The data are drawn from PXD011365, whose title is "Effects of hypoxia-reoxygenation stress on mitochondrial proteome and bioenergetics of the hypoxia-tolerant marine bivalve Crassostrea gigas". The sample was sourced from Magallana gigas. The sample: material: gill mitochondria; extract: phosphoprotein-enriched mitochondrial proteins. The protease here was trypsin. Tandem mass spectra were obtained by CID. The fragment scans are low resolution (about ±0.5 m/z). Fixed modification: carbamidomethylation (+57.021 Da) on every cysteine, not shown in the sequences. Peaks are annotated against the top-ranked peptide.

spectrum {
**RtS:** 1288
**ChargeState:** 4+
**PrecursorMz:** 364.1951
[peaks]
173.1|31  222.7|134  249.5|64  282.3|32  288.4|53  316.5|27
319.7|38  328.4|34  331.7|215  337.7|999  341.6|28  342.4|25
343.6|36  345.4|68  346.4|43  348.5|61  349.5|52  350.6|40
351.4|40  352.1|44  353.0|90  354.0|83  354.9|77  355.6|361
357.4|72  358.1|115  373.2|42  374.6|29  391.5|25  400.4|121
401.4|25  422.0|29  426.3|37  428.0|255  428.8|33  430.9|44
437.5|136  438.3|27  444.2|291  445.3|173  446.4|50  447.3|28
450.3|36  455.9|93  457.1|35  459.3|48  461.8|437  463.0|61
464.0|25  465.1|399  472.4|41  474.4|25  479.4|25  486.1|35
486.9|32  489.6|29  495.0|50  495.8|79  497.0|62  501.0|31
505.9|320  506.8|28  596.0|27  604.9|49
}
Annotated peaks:
mz,ion
400.4,y7^2
505.9,y9^2
337.7,y9^3
428.0,y11^3
461.8,y12^3
444.2,b4
222.7,b4^2
437.5,b8-18^2
Top hit: ATRDPNVHSMVVK 0.99
Modifications: none
Precursor error: +0.4 ppm
Matched intensity: 44%
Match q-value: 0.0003